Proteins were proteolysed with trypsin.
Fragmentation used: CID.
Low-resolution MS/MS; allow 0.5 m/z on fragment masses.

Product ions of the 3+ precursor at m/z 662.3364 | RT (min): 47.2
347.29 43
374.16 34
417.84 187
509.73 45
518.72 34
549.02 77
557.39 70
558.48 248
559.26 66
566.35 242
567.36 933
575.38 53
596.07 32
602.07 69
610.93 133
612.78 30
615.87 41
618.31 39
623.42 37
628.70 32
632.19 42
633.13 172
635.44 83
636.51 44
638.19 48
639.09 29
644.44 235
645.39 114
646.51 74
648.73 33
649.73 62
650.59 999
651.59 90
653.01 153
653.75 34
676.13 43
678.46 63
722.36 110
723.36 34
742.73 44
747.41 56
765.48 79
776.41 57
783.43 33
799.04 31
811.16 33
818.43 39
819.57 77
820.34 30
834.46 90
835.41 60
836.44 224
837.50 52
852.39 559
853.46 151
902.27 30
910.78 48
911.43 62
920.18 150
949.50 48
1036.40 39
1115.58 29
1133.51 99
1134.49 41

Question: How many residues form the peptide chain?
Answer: It has 19 residues.

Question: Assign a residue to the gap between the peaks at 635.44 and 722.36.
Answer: Taking the difference yields 86.92, in agreement with serine (S), residue mass 87.03.

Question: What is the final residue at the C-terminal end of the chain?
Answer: The residue is lysine (K).

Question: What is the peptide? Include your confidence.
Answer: HLIANESSPSLNSNSSSIK 0.99

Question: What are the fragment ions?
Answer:
347.29: y3+
635.44: y6+
722.36: y7+
836.44: y8+
1133.51: y11+
567.36: y11++
610.93: y12++
678.46: b6+
765.48: b7+
852.39: b8+
575.38: b11++
920.18: b18++
618.31: y6-NH3+
818.43: y8-H2O+
558.48: y11-H2O++
747.41: b7-H2O+
834.46: b8-H2O+
566.35: b11-H2O++
636.51: y6+ isotope
723.36: y7+ isotope
837.50: y8+ isotope
853.46: b8+ isotope
1134.49: y11+ isotope